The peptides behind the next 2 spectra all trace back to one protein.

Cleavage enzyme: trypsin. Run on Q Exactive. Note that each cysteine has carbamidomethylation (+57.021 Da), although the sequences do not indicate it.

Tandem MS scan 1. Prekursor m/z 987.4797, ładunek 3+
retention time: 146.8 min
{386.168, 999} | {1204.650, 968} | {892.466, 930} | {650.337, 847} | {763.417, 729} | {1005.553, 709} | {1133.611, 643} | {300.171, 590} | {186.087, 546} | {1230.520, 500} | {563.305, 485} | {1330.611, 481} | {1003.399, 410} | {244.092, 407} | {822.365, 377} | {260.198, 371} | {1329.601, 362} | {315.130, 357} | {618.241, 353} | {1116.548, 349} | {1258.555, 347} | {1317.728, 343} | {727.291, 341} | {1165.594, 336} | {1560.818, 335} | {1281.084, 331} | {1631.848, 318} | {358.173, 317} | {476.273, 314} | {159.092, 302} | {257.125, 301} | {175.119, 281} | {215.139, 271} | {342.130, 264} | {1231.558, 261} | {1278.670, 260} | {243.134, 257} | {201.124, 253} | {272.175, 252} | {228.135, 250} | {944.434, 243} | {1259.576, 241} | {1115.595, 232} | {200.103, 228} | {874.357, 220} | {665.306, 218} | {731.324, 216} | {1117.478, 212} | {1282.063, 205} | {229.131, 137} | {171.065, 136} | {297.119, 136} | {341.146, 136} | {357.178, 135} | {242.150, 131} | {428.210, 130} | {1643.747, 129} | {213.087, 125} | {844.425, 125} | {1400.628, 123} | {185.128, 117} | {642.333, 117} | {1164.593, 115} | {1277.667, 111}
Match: AGGAEPDEFEINVANELAQLELSSSELK (0.99)
Fragment assignments: 185.128 (int LA), 186.087 (b3), 200.103 (int AQ), 201.124 (int LS), 213.087 (int PD), 215.139 (int EI-CO), 228.135 (int IN), 229.131 (a4), 242.150 (int QL), 243.134 (int EI), 244.092 (int NE), 257.125 (b4), 260.198 (y2), 297.119 (int ANE-H2O), 315.130 (int ANE), 342.130 (int EPD), 357.178 (int EIN), 358.173 (a5), 386.168 (b5), 476.273 (y4), 563.305 (y5), 618.241 (int PDEFE), 650.337 (y6), 727.291 (b8), 731.324 (int PDEFEI), 763.417 (y7), 874.357 (b9), 892.466 (y8), 1003.399 (b10), 1005.553 (y9), 1115.595 (y10-H2O), 1133.611 (y10), 1204.650 (y11), 1230.520 (b12), 1317.728 (y12), 1329.601 (b13), 1330.611 (b13 M+1), 1400.628 (b14), 1560.818 (y14), 1631.848 (y15)

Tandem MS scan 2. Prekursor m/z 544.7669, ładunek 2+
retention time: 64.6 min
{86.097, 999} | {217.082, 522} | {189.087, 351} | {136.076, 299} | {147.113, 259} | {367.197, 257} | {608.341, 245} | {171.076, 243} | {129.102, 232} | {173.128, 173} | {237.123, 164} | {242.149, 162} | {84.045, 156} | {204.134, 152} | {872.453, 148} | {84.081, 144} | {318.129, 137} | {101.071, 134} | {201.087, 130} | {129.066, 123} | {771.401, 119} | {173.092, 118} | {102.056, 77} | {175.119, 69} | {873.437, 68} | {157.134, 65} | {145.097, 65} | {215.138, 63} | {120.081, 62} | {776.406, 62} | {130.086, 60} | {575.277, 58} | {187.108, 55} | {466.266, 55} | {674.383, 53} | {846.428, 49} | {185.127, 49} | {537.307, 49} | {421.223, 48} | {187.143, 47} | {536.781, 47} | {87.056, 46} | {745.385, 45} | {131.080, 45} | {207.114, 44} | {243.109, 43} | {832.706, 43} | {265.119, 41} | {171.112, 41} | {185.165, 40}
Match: TDTYAAVYGK (0.99)
Fragment assignments: 84.081 (immonium K-NH3), 129.102 (y1-H2O), 130.086 (y1-NH3), 136.076 (immonium Y), 147.113 (y1), 171.112 (int AV), 187.108 (y2-NH3), 189.087 (a2), 204.134 (y2), 217.082 (b2), 237.123 (int TY-CO), 242.149 (int AAV), 265.119 (int TY), 318.129 (b3), 367.197 (y3), 466.266 (y4), 537.307 (y5), 608.341 (y6), 771.401 (y7), 872.453 (y8)

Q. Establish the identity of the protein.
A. 40S ribosomal protein S7 (RS7, B8BUN1, Thalassiosira pseudonana).

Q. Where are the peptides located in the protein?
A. AGGAEPDEFEINVANELAQLELSSSELK (8-35), TDTYAAVYGK (167-176).

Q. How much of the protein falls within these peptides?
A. The coverage comes to 38 of 188 residues, or 20%.